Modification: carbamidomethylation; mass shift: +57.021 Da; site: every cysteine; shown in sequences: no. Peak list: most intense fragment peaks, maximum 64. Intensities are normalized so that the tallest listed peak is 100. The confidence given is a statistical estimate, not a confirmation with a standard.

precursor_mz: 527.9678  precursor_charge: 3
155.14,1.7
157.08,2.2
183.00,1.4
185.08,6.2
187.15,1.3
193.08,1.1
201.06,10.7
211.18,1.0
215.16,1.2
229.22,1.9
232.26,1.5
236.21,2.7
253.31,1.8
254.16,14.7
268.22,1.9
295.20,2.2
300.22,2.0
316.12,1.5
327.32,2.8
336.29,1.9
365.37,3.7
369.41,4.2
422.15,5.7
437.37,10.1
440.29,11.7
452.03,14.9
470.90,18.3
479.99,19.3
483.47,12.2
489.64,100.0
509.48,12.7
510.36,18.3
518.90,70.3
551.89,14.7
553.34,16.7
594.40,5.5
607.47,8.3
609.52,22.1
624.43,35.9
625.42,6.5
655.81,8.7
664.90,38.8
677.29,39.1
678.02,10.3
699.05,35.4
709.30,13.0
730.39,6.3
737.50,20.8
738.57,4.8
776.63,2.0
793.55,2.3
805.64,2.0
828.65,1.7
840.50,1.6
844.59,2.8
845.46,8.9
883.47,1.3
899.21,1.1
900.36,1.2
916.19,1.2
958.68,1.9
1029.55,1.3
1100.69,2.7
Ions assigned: {"y2": 254.16, "y4": 440.29, "y5": 553.34, "y6": 624.43, "y7": 737.50, "y7++": 369.41, "y8++": 437.37, "y10++": 551.89, "y11++": 609.52, "y12++": 677.29, "y12+++": 452.03, "y13+++": 489.64, "b5": 594.40, "b6": 709.30, "b7": 845.46, "b8++": 479.99, "b9": 1029.55, "b12++": 664.90, "y2-H2O": 236.21, "b12-H2O++": 655.81, "a2": 201.06, "b8-H2O++ or b13-H2O+++": 470.90, "y6 M+1": 625.42, "y7 M+1": 738.57}
ID: DLK[+8.0142]DNDK[+8.0142]LALGEVK[+8.0142] [0.50]; else DLK[+8.0142]DNDK[+8.0142]IALGEVK[+8.0142] [0.50]
These differ only by I and L, which have the same mass.

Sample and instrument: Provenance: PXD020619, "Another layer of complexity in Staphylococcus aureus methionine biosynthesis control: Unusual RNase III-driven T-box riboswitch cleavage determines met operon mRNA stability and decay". Biological source: Staphylococcus aureus subsp. aureus str. Newman. The sample: strain: Newman; material: cells; medium: chemically defined medium without methionine; treatment: methionine addition after methionine deprivation; dose: 10 mM methionine. Digestion of the proteins employed trypsin. MS2 resolution: low (0.5 m/z tolerance).